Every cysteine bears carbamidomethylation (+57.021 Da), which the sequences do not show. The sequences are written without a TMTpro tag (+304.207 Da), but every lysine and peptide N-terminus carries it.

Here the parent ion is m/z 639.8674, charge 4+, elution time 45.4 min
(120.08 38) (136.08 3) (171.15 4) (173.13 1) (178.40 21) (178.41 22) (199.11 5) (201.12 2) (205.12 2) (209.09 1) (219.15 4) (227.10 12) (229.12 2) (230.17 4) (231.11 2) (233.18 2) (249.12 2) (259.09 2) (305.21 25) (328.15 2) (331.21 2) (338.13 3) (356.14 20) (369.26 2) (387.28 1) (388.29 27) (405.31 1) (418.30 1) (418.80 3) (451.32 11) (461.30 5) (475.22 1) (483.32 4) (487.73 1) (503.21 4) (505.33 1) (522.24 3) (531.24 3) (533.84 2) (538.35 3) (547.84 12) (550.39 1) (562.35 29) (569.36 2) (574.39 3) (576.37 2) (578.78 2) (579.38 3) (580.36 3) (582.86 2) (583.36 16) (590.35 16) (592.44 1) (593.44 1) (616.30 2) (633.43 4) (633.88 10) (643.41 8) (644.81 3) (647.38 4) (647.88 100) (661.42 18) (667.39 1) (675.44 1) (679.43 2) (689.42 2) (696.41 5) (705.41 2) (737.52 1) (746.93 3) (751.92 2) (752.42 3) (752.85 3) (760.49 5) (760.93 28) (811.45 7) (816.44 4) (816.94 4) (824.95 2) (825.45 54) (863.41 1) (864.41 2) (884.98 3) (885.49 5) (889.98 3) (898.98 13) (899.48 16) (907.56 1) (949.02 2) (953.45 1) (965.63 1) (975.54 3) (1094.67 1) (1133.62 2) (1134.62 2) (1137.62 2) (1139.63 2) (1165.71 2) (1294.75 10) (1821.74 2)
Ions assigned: none
Call: unidentified

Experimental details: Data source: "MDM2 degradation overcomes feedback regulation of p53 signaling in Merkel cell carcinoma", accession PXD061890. The sample analysed here came from Homo sapiens. The enzyme used for digestion was trypsin. The mass spectrometer used was Orbitrap Fusion Lumos, with HCD as the fragmentation method.